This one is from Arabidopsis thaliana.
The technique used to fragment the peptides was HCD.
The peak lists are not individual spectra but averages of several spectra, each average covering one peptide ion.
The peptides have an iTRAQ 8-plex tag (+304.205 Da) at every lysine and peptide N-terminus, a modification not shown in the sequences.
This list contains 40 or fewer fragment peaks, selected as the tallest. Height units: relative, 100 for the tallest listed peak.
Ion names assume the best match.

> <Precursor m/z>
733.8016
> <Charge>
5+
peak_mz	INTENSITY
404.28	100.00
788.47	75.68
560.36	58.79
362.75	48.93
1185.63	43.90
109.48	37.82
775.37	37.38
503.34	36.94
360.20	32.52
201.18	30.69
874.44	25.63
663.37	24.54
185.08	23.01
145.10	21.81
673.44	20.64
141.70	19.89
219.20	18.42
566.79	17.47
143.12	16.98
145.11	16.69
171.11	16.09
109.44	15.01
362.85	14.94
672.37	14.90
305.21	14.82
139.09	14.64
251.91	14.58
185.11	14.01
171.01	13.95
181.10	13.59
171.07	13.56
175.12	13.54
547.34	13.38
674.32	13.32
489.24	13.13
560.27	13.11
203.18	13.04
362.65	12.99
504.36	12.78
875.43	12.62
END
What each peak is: 175.12: y1 +R | 360.20: y3 +GQ | 489.24: y4 +E | 560.27: y5 +A | 674.32: y6 +N | 775.37: y7 +T | 874.44: y8 +V | 1185.63: y11 +PTI | 404.28: b1 +V | 503.34: b2 +V | 560.36: b3 +G | 673.44: b4 +I | 788.47: b5 +D | 143.12: internal-GI-CO | 171.11: internal-GI | 547.34: internal-GGK | 305.21: cleaved tag | 875.43: y8 M+1
Candidate: VVGIDLGTTNSAVAAMEGGKPTIVTNAEGQR (confidence 90%)
PTMs: only the fixed ones; Share of listed intensity explained: 57%; Bond coverage: 13 of 30; Residues whose order the peaks leave open: L6-K20, P21-I23, G29-Q30